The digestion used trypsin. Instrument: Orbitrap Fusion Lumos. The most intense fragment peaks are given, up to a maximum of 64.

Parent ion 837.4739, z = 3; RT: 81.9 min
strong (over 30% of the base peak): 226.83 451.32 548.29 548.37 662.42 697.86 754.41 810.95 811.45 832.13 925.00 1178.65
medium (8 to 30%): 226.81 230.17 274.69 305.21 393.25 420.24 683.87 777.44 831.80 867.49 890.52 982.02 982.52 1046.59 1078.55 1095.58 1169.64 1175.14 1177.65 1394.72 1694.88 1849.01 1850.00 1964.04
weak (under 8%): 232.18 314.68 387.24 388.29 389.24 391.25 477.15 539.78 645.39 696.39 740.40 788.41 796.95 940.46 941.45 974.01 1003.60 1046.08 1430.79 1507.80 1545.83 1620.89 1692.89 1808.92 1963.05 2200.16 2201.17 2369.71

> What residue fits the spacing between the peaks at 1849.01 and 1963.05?
Gap 114.04: asparagine (N), residue mass 114.04.

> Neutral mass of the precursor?
2509.400 Da, i.e. (m/z − 1.00728) × 3.

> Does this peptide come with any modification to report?
Yes, the following: a TMTpro tag on the N-terminus and a TMTpro tag on K16.

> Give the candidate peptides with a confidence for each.
[TMTpro]-DYLRQDIGEILIDNPK[TMTpro] 99%

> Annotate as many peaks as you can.
* 274.69 = y2^2
* 305.21 = tag ion
* 420.24 = b1
* 451.32 = y1
* 539.78 = b6-NH3^2
* 548.29 = b6^2
* 548.37 = y2
* 645.39 = y3-NH3
* 662.42 = y3
* 696.39 = b3
* 697.86 = b9^2
* 754.41 = b10^2
* 777.44 = y4
* 810.95 = b11^2
* 811.45 = b11^2 13C
* 831.80 = prec-NH3^3
* 867.49 = b12^2
* 890.52 = y5
* 925.00 = b13^2
* 982.02 = b14^2
* 982.52 = b14^2 13C
* 1003.60 = y6
* 1046.08 = y15^2
* 1046.59 = y15^2 13C
* 1078.55 = b6-NH3
* 1095.58 = b6
* 1394.72 = b9
* 1507.80 = b10
* 1620.89 = b11
* 1849.01 = b13
* 1850.00 = b13 13C
* 1963.05 = b14
* 1964.04 = b14 13C

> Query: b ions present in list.
b1, b3, b6, b9, b10, b11, b12, b13 and b14.

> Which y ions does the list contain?
y1, y2, y3, y4, y5, y6 and y15.

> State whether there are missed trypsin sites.
1 in total, after R4.